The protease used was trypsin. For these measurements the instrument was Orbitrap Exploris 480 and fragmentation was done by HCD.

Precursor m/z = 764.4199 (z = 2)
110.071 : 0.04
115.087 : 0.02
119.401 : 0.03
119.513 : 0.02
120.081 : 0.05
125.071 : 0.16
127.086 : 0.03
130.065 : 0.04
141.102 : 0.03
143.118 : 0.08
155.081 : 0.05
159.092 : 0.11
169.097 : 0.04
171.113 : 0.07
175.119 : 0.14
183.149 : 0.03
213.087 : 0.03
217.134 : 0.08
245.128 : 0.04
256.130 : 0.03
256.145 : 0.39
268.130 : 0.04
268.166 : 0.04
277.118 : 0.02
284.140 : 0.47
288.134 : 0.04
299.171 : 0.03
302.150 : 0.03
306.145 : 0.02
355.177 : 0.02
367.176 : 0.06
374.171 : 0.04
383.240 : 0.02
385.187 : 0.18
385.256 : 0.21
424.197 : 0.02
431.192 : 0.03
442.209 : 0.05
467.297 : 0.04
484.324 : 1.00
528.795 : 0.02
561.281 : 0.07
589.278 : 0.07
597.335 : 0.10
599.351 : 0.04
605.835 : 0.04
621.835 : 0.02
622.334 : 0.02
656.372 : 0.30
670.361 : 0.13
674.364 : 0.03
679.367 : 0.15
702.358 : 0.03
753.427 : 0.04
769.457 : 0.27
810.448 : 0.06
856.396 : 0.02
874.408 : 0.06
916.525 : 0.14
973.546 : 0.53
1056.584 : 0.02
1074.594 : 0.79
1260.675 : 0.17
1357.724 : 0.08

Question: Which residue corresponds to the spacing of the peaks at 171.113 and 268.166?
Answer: The observed gap, 97.053, agrees with the residue mass of proline (P), 97.053.

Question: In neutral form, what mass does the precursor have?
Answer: Taking the proton mass 1.00728 off the m/z and then multiplying by 2 gives 1526.825 Da.

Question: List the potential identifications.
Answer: VAPWTGFLGDPIVR, probability 0.99

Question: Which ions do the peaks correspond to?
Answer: 120.08 [immonium F] | 141.10 [int. AP-CO] | 143.12 [a2] | 159.09 [immonium W] | 169.10 [int. AP] | 171.11 [b2] | 175.12 [y1] | 213.09 [int. DP] | 256.15 [int. PW-CO] | 268.17 [b3] | 284.14 [int. PW] | 288.13 [int. WT] | 306.15 [int. TGF] | 355.18 [int. APW] | 367.18 [int. PWT-H2O] | 385.19 [int. PWT] | 442.21 [int. PWTG] | 467.30 [y4-NH3] | 484.32 [y4] | 528.80 [y10-H2O++] | 589.28 [int. PWTGF] | 599.35 [y5] | 621.84 [y11-H2O++] | 622.33 [y11-H2O++ isotope] | 656.37 [y6] | 670.36 [y12-H2O++] | 679.37 [y12++] | 702.36 [int. PWTGFL] | 769.46 [y7] | 916.53 [y8] | 973.55 [y9] | 1056.58 [y10-H2O] | 1074.59 [y10] | 1260.68 [y11] | 1357.72 [y12]

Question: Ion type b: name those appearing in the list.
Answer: b2 and b3.

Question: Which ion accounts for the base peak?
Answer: m/z 484.324 represents y4, namely the last 4 residues (PIVR), charge 1+.